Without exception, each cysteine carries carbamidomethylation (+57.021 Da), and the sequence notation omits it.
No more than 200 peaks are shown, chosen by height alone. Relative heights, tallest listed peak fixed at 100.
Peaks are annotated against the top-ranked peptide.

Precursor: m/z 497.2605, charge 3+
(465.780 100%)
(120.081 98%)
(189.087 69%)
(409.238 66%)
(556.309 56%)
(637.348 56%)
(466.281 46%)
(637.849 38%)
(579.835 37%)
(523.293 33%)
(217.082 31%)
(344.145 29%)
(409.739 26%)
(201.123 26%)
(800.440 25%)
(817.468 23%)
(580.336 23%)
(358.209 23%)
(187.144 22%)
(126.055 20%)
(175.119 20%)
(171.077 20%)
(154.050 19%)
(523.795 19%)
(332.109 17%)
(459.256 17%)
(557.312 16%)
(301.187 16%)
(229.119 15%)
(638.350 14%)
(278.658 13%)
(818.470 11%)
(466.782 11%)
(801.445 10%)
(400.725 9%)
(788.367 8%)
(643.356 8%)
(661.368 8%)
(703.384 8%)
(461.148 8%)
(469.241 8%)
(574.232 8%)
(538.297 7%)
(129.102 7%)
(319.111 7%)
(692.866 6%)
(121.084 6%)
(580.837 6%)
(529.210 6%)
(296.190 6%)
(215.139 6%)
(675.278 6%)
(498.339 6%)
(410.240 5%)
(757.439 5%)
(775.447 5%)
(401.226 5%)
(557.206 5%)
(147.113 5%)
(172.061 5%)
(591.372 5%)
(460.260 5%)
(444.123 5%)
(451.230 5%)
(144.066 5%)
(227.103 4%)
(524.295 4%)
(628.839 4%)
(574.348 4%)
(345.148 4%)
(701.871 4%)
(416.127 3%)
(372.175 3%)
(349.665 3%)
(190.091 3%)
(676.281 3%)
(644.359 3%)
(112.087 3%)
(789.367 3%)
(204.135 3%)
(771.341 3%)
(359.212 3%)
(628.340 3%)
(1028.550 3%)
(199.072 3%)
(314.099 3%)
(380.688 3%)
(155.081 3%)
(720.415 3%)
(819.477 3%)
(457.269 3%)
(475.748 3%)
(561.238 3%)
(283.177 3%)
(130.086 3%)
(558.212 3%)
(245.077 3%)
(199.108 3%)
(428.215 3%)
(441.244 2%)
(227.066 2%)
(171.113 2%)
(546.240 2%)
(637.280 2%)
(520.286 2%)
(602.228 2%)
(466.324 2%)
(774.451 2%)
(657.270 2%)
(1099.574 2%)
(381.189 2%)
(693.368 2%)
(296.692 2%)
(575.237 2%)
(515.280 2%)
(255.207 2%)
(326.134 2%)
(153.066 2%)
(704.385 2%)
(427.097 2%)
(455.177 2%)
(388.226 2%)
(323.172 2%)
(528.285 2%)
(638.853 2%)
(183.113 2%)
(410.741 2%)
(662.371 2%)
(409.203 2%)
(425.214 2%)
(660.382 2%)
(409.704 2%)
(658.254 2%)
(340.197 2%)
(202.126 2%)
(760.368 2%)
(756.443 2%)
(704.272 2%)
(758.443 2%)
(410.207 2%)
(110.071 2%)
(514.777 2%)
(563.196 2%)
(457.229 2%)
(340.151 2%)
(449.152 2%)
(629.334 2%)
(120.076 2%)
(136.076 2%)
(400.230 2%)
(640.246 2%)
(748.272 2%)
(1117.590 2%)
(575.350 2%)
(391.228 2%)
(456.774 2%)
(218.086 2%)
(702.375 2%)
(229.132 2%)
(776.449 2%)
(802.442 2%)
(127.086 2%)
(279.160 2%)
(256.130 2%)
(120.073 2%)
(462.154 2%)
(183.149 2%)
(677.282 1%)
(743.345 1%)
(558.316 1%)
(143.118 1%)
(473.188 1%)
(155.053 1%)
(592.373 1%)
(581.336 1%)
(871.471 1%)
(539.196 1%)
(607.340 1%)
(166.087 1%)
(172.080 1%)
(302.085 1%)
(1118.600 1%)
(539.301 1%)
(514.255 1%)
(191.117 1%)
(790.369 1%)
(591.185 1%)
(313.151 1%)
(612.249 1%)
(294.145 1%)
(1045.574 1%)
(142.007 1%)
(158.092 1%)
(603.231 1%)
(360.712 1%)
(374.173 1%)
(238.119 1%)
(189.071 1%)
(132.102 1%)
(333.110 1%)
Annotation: y1 175.119, y4 591.372, y4 2+ 296.190, y5 720.415, y5 2+ 360.712, y6 817.468, y6 2+ 409.238, y7 2+ 465.780, y8 1045.574, y8 2+ 523.293, y9 2+ 579.835, y10 2+ 637.348, y11 2+ 701.871, b2 217.082, b3 332.109, y1-NH3 158.092, y4-NH3 574.348, y5-NH3 703.384, y6-NH3 800.440, y6-H2O 2+ 400.230, y6-NH3 2+ 400.725, y7-H2O 2+ 456.774, y7-NH3 2+ 457.269, y8-NH3 1028.550, y8-NH3 2+ 514.777, y10-H2O 2+ 628.340, y10-NH3 2+ 628.839, y11-H2O 2+ 692.866, b2-H2O 199.072, b3-H2O 314.099, a2 189.087, int PE-CO 199.108, int DL-CO 201.123, int ED-H2O 227.066, int PE 227.103, int DL 229.119, int ED 245.077, int DLD 344.145, int PEF 374.173, int DLDI 457.229, int EDLD 473.188, int PEFLR 643.356, imm. R-NH3 112.087, imm. F 120.081, imm. F iso1 121.084, a2 iso1 190.091, int DL-CO iso1 202.126, b2 iso1 218.086, y4 2+ iso1 296.692, b3 iso1 333.110, int DLD iso1 345.148, y6-NH3 2+ iso1 401.226, y6 2+ iso1 409.739, y6 2+ iso2 410.240, y6 2+ iso3 410.741, y7 2+ iso1 466.281, y7 2+ iso2 466.782, y8-NH3 2+ iso1 515.280, y8 2+ iso1 523.795, y8 2+ iso2 524.295, y4-NH3 iso1 575.350, y9 2+ iso1 580.336, y9 2+ iso2 580.837, y9 2+ iso3 581.336, y4 iso1 592.373, y10 2+ iso1 637.849, y10 2+ iso2 638.350, y10 2+ iso3 638.853, int PEFLR iso1 644.359, y11-H2O 2+ iso1 693.368, y11 2+ iso1 702.375, y5-NH3 iso1 704.385, y6-NH3 iso1 801.445, y6-NH3 iso2 802.442, y6 iso1 818.470, y6 iso2 819.477
Candidates, best first:
  SEDLDIPEFLRR 99%
Modifications: none
Formula: C65H104N18O22
Error: +1.6 ppm
Matched intensity: 66%
Backbone bonds with an ion: 9 of 11
Neutral mass: 1488.760 Da
Residues whose order the peaks leave open: F9-R11

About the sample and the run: The digestion used trypsin. Spectra were recorded on Orbitrap Exploris 480 using HCD fragmentation.